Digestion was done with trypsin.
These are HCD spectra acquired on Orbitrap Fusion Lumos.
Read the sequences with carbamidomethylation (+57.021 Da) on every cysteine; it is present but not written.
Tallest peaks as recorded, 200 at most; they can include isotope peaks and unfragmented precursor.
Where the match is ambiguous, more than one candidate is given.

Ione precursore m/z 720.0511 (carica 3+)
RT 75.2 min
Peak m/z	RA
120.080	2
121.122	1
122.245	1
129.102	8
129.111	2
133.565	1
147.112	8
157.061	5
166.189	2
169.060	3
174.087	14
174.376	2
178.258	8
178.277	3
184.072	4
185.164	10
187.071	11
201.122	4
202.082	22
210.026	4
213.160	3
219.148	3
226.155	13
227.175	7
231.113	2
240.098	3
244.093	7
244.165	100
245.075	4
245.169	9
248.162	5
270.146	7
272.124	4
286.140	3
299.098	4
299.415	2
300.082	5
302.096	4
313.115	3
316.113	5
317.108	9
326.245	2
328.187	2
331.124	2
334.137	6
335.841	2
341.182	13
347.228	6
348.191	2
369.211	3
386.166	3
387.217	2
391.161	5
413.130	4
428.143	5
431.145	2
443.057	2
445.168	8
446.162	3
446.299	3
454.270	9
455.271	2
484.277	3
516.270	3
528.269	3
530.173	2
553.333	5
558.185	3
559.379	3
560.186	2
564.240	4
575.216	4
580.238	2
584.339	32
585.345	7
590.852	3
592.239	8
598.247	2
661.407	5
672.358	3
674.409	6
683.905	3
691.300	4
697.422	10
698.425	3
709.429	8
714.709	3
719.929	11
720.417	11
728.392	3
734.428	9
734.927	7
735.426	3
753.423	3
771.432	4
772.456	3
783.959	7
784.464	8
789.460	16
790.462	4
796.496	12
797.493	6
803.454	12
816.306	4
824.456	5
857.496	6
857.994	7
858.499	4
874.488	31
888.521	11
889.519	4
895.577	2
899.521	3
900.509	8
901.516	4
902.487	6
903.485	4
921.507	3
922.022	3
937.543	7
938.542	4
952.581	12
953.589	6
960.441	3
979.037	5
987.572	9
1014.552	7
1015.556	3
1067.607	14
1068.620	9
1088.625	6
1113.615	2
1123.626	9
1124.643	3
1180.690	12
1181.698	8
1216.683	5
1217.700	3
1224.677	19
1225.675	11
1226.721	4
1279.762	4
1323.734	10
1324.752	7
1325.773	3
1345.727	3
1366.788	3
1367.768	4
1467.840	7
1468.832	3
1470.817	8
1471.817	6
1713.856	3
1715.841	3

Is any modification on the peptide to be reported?
None.

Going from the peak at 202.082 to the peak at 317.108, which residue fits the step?
gap=115.026; residue=aspartate (D); residue mass=115.027

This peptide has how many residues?
Residues: 20.

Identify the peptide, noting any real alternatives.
{"NSDQFVTSVLDGVVLPKDPK": "secure, 99%"}

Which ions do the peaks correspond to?
120.08 immonium F | 129.10 y1-H2O | 147.11 y1 | 174.09 a2 | 184.07 b2-H2O | 185.16 VL-CO internal | 201.12 VT internal | 202.08 b2 | 213.16 VL internal | 226.16 y2-H2O | 244.09 DQ internal | 244.17 y2 | 245.17 y2 isotope | 272.12 DGV internal | 286.14 LDG internal | 299.10 b3-H2O | 300.08 b3-NH3 | 313.12 SDQ-H2O internal | 317.11 b3 | 328.19 VLD internal | 331.12 SDQ internal | 341.18 y3-H2O | 348.19 FVT internal | 391.16 DQF internal | 428.14 b4-NH3 | 445.17 b4 | 564.24 a5 | 575.22 b5-NH3 | 584.34 y5 | 585.35 y5 isotope | 590.85 y11^2 | 592.24 b5 | 683.91 y13^2 | 691.30 b6 | 697.42 y6 | 698.43 y6 isotope | 734.43 y14^2 | 734.93 y14^2 isotope | 735.43 y14^2 2nd isotope | 783.96 y15^2 | 784.46 y15^2 isotope | 796.50 y7 | 797.49 y7 isotope | 857.50 y16^2 | 857.99 y16^2 isotope | 858.50 y16^2 2nd isotope | 921.51 y17^2 | 952.58 y9 | 953.59 y9 isotope | 960.44 b9-H2O | 979.04 y18^2 | 1067.61 y10 | 1068.62 y10 isotope | 1180.69 y11 | 1181.70 y11 isotope | 1279.76 y12 | 1366.79 y13 | 1467.84 y14 | 1468.83 y14 isotope

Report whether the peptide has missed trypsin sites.
The sequence shows 1: after K17.

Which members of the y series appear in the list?
y1, y2, y5, y6, y7, y9, y10, y11, y12, y13, y14, y15, y16, y17 and y18.

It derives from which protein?
Carboxylesterase 1F (Ces1f, Q91WU0), residues 313 to 332.

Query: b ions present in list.
b2, b3, b4, b5 and b6.